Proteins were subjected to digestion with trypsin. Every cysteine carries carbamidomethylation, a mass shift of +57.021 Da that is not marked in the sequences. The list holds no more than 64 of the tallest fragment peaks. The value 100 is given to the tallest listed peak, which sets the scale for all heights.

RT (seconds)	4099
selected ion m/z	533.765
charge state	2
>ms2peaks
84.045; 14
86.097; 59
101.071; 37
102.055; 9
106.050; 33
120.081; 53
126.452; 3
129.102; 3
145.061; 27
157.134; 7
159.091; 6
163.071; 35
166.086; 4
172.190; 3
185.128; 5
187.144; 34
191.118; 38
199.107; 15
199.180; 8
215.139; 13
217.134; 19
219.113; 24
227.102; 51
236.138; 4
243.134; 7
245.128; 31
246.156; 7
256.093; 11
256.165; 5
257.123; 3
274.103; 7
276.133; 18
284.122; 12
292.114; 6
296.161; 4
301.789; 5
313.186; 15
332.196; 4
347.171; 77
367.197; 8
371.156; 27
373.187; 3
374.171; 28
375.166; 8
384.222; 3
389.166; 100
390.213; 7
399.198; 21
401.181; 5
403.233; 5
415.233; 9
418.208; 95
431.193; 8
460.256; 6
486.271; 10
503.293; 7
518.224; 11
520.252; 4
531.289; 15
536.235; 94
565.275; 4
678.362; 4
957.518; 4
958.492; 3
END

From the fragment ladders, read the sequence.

The precursor's neutral mass is 1065.515 Da, given m/z 533.765 and charge 2+.

y ladder as read from the C-terminus, with water plus a proton (19.018) as the base:
y1 106.050: +87.032 = S
y2 163.071: +57.021 = G
y3 292.114: +129.043 = E
y4 389.166: +97.052 = P
y5 536.235: +147.069 = F
MH+ - last y ion: 530.29 = a gap, not read here

Beginning at a proton (1.007), read the b ions from the N-terminus:
b2 219.113: +218.106 = a gap that may be A + F (this step gives no order)
b3 347.171: +128.058 = Q
b4 418.208: +71.037 = A
b5 531.289: +113.081 = L/I
b6 678.362: +147.073 = F

So far the sequence reads (218.106 Da)QALFPEGS, with masses in place of the unread parts. Read L as L or I.

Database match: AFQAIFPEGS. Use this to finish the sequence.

- AF: calculated 218.106, observed 218.106
The whole peptide comes to 1065.513 Da, against 1065.515 measured.

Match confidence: very high, 99%
Assigned peaks: 84.05 imm(E-H2O); 86.10 imm(L/I); 101.07 imm(Q); 102.06 imm(E); 106.05 y1; 120.08 imm(F); 145.06 y2-H2O; 157.13 internal-AI-CO; 163.07 y2; 185.13 internal-AI; 191.12 a2; 199.11 internal-PE-CO; 217.13 internal-FP-CO; 219.11 b2; 227.10 internal-PE; 245.13 internal-FP; 274.10 y3-H2O; 276.13 internal-FQ; 284.12 internal-PEG; 292.11 y3; 313.19 internal-QAI; 332.20 internal-AIF; 347.17 b3; 371.16 y4-H2O; 374.17 internal-FPE; 389.17 y4; 390.21 a4; 401.18 b4-NH3; 418.21 b4; 431.19 internal-FPEG; 460.26 internal-FQAI; 518.22 y5-H2O; 531.29 b5; 536.24 y5; 678.36 b6